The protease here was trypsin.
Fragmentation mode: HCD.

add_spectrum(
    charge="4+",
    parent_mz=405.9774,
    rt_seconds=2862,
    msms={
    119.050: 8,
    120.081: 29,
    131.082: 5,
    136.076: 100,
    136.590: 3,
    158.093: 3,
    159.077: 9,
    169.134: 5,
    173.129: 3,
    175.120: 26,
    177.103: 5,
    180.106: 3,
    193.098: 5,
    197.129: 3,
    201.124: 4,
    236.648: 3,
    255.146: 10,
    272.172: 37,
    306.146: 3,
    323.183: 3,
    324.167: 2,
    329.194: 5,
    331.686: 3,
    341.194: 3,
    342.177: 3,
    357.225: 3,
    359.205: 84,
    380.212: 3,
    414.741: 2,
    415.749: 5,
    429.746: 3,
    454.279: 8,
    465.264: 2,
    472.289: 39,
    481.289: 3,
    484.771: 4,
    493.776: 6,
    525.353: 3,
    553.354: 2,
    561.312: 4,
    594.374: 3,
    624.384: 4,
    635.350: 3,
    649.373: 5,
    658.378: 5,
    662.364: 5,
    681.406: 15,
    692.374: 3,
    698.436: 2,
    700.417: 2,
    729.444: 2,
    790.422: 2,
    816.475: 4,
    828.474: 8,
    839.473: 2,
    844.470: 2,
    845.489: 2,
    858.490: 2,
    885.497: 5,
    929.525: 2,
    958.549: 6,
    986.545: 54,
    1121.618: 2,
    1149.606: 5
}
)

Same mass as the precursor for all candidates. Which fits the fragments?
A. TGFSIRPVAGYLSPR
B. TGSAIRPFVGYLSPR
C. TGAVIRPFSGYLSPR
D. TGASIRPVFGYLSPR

A. Matched b and y ion counts: 22 for A, 15 for B, 15 for C and 15 for D.

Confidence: very high
Assigned peaks: F immonium at 120.081, a_2 at 131.082, Y immonium at 136.076, y_2(2+) at 136.590, y_1-NH3 at 158.093, b_2 at 159.077, internal PV-CO at 169.134, internal SI-CO at 173.129, y_1 at 175.120, y_3(2+) at 180.106, internal PV at 197.129, internal SI at 201.124, y_4(2+) at 236.648, y_2-NH3 at 255.146, y_2 at 272.172, b_3 at 306.146, b_6(2+) at 331.686, y_3-H2O at 341.194, y_3-NH3 at 342.177, internal SIR at 357.225, y_3 at 359.205, b_7(2+) at 380.212, b_8(2+) at 429.746, y_4-H2O at 454.279, b_9(2+) at 465.264, y_4 at 472.289, b_10-H2O(2+) at 484.771, b_10(2+) at 493.776, y_5 at 635.350, y_12-H2O(2+) at 649.373, y_12(2+) at 658.378, b_6 at 662.364, y_6 at 692.374, y_8-H2O at 844.470, b_8 at 858.490, b_9 at 929.525, a_10 at 958.549, b_10 at 986.545, a_11 at 1121.618, b_11 at 1149.606